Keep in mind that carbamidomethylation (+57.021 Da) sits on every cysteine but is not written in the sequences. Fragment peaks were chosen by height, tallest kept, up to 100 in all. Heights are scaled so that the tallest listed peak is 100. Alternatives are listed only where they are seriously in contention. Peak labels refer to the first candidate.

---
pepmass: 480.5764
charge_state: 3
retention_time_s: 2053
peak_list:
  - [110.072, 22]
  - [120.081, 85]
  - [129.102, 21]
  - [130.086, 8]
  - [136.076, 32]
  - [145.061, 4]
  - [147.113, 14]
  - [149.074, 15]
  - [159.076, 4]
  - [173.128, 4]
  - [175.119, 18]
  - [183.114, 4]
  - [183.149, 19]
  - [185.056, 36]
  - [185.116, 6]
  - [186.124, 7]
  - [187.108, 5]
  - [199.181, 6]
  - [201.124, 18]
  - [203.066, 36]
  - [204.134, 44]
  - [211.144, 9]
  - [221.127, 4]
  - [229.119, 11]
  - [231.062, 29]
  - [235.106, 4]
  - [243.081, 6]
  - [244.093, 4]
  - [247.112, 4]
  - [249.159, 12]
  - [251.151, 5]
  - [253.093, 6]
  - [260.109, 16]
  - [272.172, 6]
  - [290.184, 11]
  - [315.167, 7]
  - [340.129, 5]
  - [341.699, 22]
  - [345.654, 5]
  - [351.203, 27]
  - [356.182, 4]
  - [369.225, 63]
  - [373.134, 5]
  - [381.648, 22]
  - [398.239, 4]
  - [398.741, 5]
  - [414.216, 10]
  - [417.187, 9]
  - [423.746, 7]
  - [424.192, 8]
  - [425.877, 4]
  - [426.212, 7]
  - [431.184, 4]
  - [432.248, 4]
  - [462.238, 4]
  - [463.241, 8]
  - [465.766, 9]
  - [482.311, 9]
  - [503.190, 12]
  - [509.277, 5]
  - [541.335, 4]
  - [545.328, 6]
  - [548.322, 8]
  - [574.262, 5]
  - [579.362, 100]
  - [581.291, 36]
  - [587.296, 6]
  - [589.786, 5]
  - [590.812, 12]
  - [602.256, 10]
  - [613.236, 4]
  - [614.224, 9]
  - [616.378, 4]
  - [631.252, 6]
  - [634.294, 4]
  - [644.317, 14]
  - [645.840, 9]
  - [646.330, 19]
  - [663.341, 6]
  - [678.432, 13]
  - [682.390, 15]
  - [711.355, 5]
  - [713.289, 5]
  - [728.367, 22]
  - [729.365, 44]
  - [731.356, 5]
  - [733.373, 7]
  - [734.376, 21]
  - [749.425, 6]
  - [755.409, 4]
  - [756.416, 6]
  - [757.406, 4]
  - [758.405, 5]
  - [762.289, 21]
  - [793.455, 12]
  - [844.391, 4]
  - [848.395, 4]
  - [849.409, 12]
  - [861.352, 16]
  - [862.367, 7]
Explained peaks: 175.119 -> y1 +R | 272.172 -> y2 +P | 369.225 -> y3 +P | 185.116 -> y3++ | 482.311 -> y4 +L | 579.362 -> y5 +P | 290.184 -> y5++ | 678.432 -> y6 +V | 793.455 -> y7 +D | 465.766 -> y8++ +H | 509.277 -> y9++ +S | 590.812 -> y10++ +Y | 260.109 -> b2 +MQ | 762.289 -> b6 | 381.648 -> b6++ | 861.352 -> b7 +V | 431.184 -> b7++ | 645.840 -> y11-H2O++ | 646.330 -> y11-NH3++ | 243.081 -> b2-NH3 | 373.134 -> b6-NH3++ | 340.129 -> int. SHD | 503.190 -> int. YSHD | 110.072 -> imm H | 136.076 -> imm Y
Ranking: {"MQYSHDVPLPPR": "confident"}
Mods: none
Formula: C64H98N18O18S
Calculated monoisotopic mass: 1438.7027 Da
Explained intensity: 34%
Bonds covered: 10 of 11
Protein's organism: Mus musculus
Precursor neutral mass: 1438.707 Da

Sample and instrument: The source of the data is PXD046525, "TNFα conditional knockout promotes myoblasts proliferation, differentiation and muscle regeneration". The material is from Mus musculus. Proteins were digested with trypsin. Recorded with HCD fragmentation (instrument: Orbitrap Exploris 480).